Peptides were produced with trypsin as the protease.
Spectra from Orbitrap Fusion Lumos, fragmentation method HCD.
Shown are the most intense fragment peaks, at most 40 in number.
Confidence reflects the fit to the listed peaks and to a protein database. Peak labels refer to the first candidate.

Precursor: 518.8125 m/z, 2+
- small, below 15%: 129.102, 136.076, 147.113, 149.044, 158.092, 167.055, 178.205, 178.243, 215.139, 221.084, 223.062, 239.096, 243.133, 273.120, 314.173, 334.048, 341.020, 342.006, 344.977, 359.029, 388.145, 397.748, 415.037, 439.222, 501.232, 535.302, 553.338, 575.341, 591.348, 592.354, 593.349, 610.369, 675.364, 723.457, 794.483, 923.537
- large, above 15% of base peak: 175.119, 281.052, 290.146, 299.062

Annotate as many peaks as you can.
y1-H2O	129.102
y1	147.113
a2	215.139
b2	243.133
b3	314.173
y8 2+	397.748
y5	553.338
y6-NH3	593.349
y6	610.369
y7	723.457
y8	794.483
y9	923.537

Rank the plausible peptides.
LEAIGHGVIK
Chance of being right: 0.99

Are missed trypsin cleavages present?
Missed cleavages: none.

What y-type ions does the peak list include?
y1, y5, y6, y7, y8 and y9.